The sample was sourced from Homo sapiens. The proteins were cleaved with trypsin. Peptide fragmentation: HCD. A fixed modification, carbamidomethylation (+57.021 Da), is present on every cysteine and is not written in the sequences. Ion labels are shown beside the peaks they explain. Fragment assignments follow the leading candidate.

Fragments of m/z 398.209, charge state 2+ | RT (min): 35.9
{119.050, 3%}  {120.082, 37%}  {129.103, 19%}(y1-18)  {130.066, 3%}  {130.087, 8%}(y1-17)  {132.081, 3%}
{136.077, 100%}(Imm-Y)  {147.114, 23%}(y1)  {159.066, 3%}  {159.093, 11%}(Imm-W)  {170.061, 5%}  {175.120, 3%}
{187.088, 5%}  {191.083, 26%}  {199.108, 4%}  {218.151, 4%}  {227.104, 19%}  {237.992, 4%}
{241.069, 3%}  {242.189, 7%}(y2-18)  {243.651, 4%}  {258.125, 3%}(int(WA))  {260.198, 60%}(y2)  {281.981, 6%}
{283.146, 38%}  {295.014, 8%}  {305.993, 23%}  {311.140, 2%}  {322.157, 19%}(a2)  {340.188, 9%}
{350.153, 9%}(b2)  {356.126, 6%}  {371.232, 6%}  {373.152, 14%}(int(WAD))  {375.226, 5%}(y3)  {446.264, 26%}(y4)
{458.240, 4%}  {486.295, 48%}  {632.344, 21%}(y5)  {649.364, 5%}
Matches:
- YWADIK 0.99
Monoisotopic mass: 794.3963 Da
Share of listed intensity explained: 54%
Bond coverage: 5 of 5
Species: Homo sapiens
Precursor neutral mass: 794.403 Da